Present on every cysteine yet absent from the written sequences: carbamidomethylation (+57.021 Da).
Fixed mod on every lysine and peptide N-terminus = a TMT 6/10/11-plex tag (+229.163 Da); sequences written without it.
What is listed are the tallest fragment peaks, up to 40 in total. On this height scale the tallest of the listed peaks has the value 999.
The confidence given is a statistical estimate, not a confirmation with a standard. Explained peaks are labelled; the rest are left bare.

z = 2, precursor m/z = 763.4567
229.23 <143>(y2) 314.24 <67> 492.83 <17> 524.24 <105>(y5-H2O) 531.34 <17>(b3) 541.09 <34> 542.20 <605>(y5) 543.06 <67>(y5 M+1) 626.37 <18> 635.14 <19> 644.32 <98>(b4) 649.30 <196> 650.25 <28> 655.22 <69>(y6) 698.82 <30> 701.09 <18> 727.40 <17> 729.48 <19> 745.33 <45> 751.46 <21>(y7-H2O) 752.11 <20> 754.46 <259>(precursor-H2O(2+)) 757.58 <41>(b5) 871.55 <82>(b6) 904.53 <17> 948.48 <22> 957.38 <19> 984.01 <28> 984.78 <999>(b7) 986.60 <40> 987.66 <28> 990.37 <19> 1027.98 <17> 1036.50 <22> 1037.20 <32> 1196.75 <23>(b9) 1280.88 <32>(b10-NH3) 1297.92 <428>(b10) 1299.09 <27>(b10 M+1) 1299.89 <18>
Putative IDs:
* ISTLINLPDTPL, probability 99%
Elemental formula: C67[13C]4H121N14[15N]O21
Error: +1.5 ppm
Protein: Uncharacterized protein (PAPYR_2234, A0ABQ8URQ0)
Protein positions: 128-139
Neutral mass: 1524.899 Da
Peptide ends: one end was not made by the enzyme
Stretches of unproven order: I1-T3, P8-D9, P11-L12

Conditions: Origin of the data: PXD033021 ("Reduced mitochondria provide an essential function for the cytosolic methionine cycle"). Organism of origin: Paratrimastix pyriformis. Sample conditions: material: cells; tmt channels: differential centrifugation subcellular fractions (LOPIT). Protein digestion was performed with trypsin. Mass spectrometer Orbitrap Fusion, fragmentation CID. Low-resolution MS/MS; allow 0.5 m/z on fragment masses.